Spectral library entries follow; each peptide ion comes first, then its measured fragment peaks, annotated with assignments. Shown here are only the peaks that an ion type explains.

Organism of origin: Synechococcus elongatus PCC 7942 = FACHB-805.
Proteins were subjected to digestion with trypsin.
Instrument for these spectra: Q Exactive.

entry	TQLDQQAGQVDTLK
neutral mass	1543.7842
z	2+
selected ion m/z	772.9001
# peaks
101.071 , 21 imm(Q); 129.066 , 7 AG internal; 129.102 , 8 y1-H2O; 130.086 , 8 y1-NH3; 147.113 , 15 y1;
186.087 , 10 GQ internal; 197.128 , 4 TL-H2O internal; 202.119 , 7 a2; 212.103 , 13 b2-H2O; 213.087 , 3 b2-NH3;
214.155 , 4 QL-CO internal; 215.139 , 3 TL internal; 217.082 , 2 DT internal; 229.118 , 5 LD internal; 230.113 , 100 b2;
242.150 , 4 QL internal; 244.093 , 8 DQ internal; 257.124 , 12 QQ internal; 260.197 , 6 y2; 316.150 , 3 VDT internal;
325.186 , 4 b3-H2O; 343.197 , 11 b3; 356.193 , 2 AGQV internal; 357.176 , 7 QLD internal; 361.244 , 12 y3;
372.151 , 5 DQQ internal; 385.182 , 3 QQAG internal; 443.189 , 3 DQQA internal; 458.224 , 5 b4; 458.260 , 2 y4-H2O;
476.272 , 18 y4; 485.235 , 3 QLDQ internal; 575.340 , 12 y5; 760.419 , 22 y7; 831.456 , 24 y8;
942.490 , 9 y9-NH3; 959.512 , 6 y9; 1070.548 , 8 y10-NH3; 1087.573 , 5 y10; 1202.601 , 11 y11;
1315.684 , 12 y12
//
Match probability: 99%

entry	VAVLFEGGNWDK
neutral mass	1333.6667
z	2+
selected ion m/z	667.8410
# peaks
102.055 , 3 imm(E); 120.081 , 26 imm(F); 129.102 , 7 y1-H2O; 130.086 , 3 y1-NH3; 143.118 , 36 a2;
147.113 , 7 y1; 159.092 , 11 imm(W); 171.113 , 100 b2; 185.165 , 17 VL-CO internal; 213.160 , 11 VL internal;
229.093 , 4 GGN internal; 233.165 , 9 LF-CO internal; 244.129 , 3 y2-H2O; 249.123 , 5 FE-CO internal; 261.160 , 8 LF internal;
262.139 , 11 y2; 270.181 , 42 b3; 277.118 , 7 FE internal; 284.196 , 7 AVL internal; 355.270 , 3 a4;
360.228 , 3 VLF internal; 383.266 , 3 b4; 431.265 , 3 AVLF internal; 448.219 , 12 y3; 562.261 , 5 y4;
619.283 , 6 y5; 659.282 , 2 y6-NH3; 676.304 , 30 y6; 787.337 , 8 y7-H2O; 805.346 , 19 y7;
952.415 , 32 y8; 1065.499 , 18 y9; 1164.570 , 5 y10
//
Match probability: 99%

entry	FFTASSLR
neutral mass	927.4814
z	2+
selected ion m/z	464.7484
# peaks
120.081 , 100 imm(F); 145.097 , 2 TA-CO internal; 155.081 , 1 TA-H2O internal; 158.092 , 2 y1-NH3; 173.092 , 2 TA internal;
173.128 , 2 SL-CO internal; 175.119 , 8 y1; 201.123 , 1 SL internal; 267.149 , 19 a2; 271.176 , 2 y2-NH3;
295.144 , 3 b2; 358.208 , 1 y3-NH3; 375.235 , 2 y3; 378.181 , 1 b3-H2O; 382.208 , 1 y7-H2O++;
445.240 , 1 y4-NH3; 462.267 , 7 y4; 533.304 , 9 y5; 616.342 , 2 y6-H2O; 617.326 , 1 y6-NH3;
634.351 , 28 y6; 763.409 , 2 y7-H2O; 781.420 , 5 y7
//
Match probability: 99%

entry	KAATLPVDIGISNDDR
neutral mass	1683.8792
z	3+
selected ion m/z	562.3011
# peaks
112.087 , 7 imm(R-NH3); 143.118 , 27 IG-CO internal; 158.092 , 11 y1-NH3; 169.134 , 17 PV-CO internal; 171.112 , 13 IG internal;
173.128 , 10 IS-CO internal; 175.119 , 72 y1; 197.128 , 11 PV internal; 201.123 , 27 IS internal; 202.082 , 3 SN internal;
226.118 , 7 AAT-H2O internal; 229.118 , 8 DI internal; 244.129 , 4 AAT internal; 253.165 , 4 b3-H2O; 271.176 , 6 b3;
273.118 , 7 y2-NH3; 286.139 , 7 DIG internal; 290.145 , 74 y2; 291.683 , 8 b6++; 312.155 , 67 PVD internal;
351.165 , 8 y6-H2O++; 354.212 , 7 b4-H2O; 388.144 , 7 y3-NH3; 405.172 , 7 y3; 425.238 , 6 LPVD internal;
457.312 , 9 a5; 467.297 , 28 b5-H2O; 485.308 , 79 b5; 519.215 , 23 y4; 589.218 , 8 y5-NH3;
606.247 , 100 y5; 681.426 , 6 b7; 719.330 , 25 y6; 776.352 , 85 y7; 796.455 , 56 b8;
889.440 , 10 y8; 966.558 , 13 b10; 1004.462 , 16 y9
//
Match probability: 99%